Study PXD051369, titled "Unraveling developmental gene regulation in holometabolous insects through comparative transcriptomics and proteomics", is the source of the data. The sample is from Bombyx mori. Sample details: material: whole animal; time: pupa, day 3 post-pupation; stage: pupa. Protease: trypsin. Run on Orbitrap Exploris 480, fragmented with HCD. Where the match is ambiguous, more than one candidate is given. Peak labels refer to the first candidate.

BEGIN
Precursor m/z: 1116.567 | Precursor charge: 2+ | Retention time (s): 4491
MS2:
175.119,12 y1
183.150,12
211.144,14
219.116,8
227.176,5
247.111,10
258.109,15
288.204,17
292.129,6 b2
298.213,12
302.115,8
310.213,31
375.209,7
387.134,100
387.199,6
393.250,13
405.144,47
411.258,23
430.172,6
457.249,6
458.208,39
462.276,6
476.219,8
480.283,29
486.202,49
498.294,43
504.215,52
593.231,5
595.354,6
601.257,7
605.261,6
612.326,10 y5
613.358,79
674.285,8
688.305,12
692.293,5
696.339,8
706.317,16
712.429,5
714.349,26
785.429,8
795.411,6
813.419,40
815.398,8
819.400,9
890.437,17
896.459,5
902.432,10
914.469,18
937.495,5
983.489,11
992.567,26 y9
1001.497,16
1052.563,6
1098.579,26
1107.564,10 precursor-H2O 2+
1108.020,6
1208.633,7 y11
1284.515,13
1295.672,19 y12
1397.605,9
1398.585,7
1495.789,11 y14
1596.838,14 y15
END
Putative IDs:
1) YQGTSVTSLSTDGPLIQTAHR [90%]
Formula: C95H154N28O34; Theoretical neutral mass: 2231.1182 Da; Cleavages seen: 8 of 20; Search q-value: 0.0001; Protein's organism: Bombyx mori; Observed mass: 2231.119 Da